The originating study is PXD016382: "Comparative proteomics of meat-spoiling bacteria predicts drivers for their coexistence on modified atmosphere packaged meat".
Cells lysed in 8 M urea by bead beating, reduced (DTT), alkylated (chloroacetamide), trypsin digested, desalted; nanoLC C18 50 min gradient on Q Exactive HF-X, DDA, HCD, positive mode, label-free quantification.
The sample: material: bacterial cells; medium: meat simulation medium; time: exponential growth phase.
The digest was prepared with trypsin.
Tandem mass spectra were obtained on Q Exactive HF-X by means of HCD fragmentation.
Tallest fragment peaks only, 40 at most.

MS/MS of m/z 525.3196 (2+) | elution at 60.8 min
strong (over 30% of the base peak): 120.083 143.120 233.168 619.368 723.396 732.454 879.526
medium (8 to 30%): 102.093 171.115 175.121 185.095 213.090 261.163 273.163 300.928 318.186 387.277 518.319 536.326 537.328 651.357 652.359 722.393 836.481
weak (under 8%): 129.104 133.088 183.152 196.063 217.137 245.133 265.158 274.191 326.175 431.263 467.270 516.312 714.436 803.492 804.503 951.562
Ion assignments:
* 175.121 = y1
* 274.191 = y2
* 387.277 = y3
* 518.319 = y4
* 619.368 = y5
* 732.454 = y6
* 879.526 = y7
* 171.115 = b2
* 318.186 = b3
* 714.436 = y6-H2O
* 143.120 = a2
* 516.312 = precursor-H2O²⁺
* 233.168 = LF-CO internal
* 245.133 = MI internal
* 261.163 = LF internal
* 120.083 = imm(F)
Proposed peptide: GLFLTMIVR, probability 99%
PTMs: none
Monoisotopic mass: 1048.6103 Da
Intensity explained: 63%
Bond coverage: 7 of 8